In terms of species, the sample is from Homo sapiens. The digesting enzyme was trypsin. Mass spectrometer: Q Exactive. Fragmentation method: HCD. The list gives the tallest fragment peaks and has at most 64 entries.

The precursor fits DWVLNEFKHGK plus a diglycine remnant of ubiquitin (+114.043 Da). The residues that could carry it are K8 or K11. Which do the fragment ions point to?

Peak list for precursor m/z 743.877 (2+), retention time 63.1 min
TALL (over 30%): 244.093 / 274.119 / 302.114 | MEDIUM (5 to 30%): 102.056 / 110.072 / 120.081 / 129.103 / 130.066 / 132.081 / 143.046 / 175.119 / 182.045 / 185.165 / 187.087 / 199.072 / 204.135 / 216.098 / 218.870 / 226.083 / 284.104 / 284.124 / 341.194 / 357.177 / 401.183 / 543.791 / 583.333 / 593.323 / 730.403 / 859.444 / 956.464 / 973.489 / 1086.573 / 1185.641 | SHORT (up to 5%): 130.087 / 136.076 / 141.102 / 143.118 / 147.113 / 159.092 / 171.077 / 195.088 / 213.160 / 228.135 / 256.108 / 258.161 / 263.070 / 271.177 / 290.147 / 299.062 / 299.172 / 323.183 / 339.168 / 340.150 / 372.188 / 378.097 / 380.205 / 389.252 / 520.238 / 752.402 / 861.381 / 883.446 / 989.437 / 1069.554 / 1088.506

There is a fit between y_1 at 147.113, y_2 at 204.135 and y_3 at 341.194 and K8, and none between y_1 at 147.113, y_2 at 204.135 and y_3 at 341.194 and K11. The answer is K8, corresponding to DWVLNEFK[GG]HGK.

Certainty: 0.99
Assigned peaks:
102.056: E immonium
110.072: H immonium
120.081: F immonium
129.103: y_1-H2O
130.087: y_1-NH3
147.113: y_1
159.092: W immonium
185.165: internal VL-CO
195.088: internal HG
204.135: y_2
213.160: internal VL
216.098: internal NE-CO
226.083: internal NE-H2O
228.135: internal LN
244.093: internal NE
274.119: a_2
284.104: b_2-H2O
302.114: b_2
323.183: y_3-H2O
339.168: internal LNE-H2O
341.194: y_3
357.177: internal LNE
380.205: internal K[GG]H
401.183: b_3
543.791: y_8^2
583.333: y_4
593.323: y_9^2
730.403: y_5
859.444: y_6
956.464: y_7-NH3
973.489: y_7
1069.554: y_8-NH3
1086.573: y_8
1185.641: y_9